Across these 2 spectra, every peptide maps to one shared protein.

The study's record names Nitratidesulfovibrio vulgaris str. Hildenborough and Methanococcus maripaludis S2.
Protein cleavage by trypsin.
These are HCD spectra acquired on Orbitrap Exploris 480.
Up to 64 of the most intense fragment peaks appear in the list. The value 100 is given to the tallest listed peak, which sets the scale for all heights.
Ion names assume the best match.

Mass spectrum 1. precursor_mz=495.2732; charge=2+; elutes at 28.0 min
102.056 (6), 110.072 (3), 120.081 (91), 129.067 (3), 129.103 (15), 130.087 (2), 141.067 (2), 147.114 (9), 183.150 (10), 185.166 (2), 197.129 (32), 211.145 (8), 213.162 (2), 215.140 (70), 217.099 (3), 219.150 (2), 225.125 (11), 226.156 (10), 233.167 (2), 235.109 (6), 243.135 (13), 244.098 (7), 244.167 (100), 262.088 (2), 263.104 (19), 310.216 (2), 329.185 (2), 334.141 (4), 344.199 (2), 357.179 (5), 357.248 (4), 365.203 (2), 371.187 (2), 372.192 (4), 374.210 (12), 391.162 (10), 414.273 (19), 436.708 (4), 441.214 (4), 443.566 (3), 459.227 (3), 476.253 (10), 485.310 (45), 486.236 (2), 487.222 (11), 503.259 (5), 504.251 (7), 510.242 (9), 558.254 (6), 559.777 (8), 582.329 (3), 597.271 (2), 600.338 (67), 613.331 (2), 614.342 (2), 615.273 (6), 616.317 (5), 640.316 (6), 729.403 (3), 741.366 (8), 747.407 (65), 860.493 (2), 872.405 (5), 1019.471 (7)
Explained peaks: 244.17 y2, 120.08 immonium F, 215.14 a2, 600.34 y6, 747.41 y7, 485.31 y5, 263.10 internal FD, 414.27 y4, 129.10 y1-H2O, 243.14 b2, 374.21 y7²⁺, 487.22 b4-H2O, 225.13 b2-H2O, 391.16 internal FDAG, 183.15 internal LP-CO, 226.16 y2-H2O, 147.11 y1, 211.15 internal LP, 235.11 internal FD-CO, 558.25 b5-H2O, 102.06 a1, 357.18 internal DAGL, 372.19 b3-H2O, 357.25 y3, 334.14 internal FDA, 582.33 y6-H2O, 129.07 internal AG, 729.40 y7-H2O, 130.09 y1-NH3, 860.49 y8, 365.20 y7-H2O²⁺
Peptide call: ELFDAGLPK (very high, 99%)
Probable co-eluting peptide: GVPLVFMTHEAGAR (3+, m/z 495.60): 503.26 y5, 640.32 y6, 741.37 y7, 872.41 y8, 1019.47 y9

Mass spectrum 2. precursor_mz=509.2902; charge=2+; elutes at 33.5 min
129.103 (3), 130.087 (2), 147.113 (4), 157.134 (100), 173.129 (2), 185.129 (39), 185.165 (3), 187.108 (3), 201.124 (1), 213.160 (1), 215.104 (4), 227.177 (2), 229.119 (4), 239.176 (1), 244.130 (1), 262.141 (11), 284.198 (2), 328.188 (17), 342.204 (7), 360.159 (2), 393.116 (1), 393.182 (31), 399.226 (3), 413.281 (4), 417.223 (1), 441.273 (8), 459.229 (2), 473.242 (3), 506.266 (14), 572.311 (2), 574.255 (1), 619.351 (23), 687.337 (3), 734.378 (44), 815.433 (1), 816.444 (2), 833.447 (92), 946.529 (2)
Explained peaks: 157.13 a2, 833.45 y7, 734.38 y6, 185.13 b2, 393.18 y3, 619.35 y5, 328.19 internal IVD, 506.27 y4, 262.14 y2, 441.27 internal IVDL, 342.20 internal DLI, 215.10 internal VD, 147.11 y1, 229.12 internal DL, 129.10 y1-H2O, 473.24 internal DLIM, 185.17 internal IV-CO, 399.23 b4, 187.11 internal VD-CO, 360.16 internal IMD, 227.18 internal LI, 946.53 y8, 130.09 y1-NH3, 284.20 b3, 213.16 internal IV, 201.12 internal DL-CO, 815.43 y7-H2O, 417.22 y7²⁺, 244.13 y2-H2O
Peptide call: AIVDLIMDK (very high, 99%)

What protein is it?
Pre-heme d1 synthase (DVU_0857, Q72DS2, Nitratidesulfovibrio vulgaris).

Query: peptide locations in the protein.
AIVDLIMDK (235-243), ELFDAGLPK (246-254).

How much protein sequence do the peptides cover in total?
In residues: 18 of 393, or 5%.